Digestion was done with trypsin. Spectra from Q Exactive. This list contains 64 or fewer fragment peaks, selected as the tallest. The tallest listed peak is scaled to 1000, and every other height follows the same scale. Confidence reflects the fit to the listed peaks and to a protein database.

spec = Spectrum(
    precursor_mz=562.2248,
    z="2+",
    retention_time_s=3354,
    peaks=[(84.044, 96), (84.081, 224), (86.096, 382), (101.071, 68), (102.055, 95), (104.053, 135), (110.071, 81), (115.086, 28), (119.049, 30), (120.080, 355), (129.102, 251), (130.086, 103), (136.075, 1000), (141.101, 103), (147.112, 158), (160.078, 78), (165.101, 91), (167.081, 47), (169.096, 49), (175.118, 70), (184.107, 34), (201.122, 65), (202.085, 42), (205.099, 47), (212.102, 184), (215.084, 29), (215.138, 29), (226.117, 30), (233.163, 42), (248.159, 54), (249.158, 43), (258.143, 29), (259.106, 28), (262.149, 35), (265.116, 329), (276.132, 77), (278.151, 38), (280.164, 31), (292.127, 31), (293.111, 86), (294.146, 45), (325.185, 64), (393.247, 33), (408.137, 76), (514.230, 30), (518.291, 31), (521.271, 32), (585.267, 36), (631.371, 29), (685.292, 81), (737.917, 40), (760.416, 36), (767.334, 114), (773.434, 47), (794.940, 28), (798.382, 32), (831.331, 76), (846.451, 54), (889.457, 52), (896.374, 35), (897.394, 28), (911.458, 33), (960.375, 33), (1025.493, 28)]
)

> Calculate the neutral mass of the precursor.
A neutral mass of 1122.435 Da follows from (m/z − 1.00728) × 2.

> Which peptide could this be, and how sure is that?
YEDMAGYM(ox)K (very strong, 99%)

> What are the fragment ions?
y1	147.112
y2	294.146
y4	514.230
y5	585.267
y7	831.331
y8	960.375
b2	293.111
b3	408.137
y1-H2O	129.102
y1-NH3	130.086
y5-CH4SO	521.271
y7-CH4SO	767.334
y8-CH4SO	896.374
a2	265.116
int(AGY)	292.127
Imm-E-H2O	84.044
Imm-K-NH3	84.081
Imm-E	102.055
Imm-M	104.053
Imm-Y	136.075

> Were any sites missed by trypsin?
None present.

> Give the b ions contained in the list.
b2 and b3.

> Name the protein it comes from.
14-3-3 domain-containing protein (ywhaq, A0A671YPV9), residues 20 to 28.

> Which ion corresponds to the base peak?
m/z 136.075, ion Imm-Y, the immonium ion of tyrosine.